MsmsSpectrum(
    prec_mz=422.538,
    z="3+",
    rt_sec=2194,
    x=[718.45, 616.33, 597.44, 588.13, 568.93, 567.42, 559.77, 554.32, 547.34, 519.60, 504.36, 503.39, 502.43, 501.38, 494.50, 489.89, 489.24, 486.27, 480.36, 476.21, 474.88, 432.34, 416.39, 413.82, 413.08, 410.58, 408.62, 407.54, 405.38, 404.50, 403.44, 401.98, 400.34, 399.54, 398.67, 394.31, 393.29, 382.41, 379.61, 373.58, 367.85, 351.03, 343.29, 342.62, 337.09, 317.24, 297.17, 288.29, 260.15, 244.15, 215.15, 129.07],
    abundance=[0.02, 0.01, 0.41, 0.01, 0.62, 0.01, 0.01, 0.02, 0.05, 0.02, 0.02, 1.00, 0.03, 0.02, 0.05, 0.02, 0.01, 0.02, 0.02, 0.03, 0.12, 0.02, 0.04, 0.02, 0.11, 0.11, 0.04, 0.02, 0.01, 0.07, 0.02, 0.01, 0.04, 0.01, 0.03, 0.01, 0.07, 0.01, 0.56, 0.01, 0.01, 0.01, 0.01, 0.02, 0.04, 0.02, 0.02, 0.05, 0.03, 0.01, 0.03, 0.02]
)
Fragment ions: 260.15 y2 | 432.34 y4 | 547.34 y5 | 476.21 y8++ | 568.93 y10++ | 379.61 y10+++ | 503.39 b9++
Candidates, best first:
1. EGQKEFDGDIK 0.98
Chemical formula: C54H84N14O21
Monoisotopic mass: 1264.5935 Da
Share of listed intensity explained: 57%
Backbone bonds with an ion: 5 of 10
Precursor neutral mass: 1264.592 Da

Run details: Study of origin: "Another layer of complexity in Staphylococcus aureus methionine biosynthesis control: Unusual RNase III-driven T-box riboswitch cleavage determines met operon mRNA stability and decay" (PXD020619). Sample species: Staphylococcus aureus subsp. aureus str. Newman. Digestion protease: trypsin. Fragment ions were generated by CID. Fragment m/z values are accurate only to about 0.5.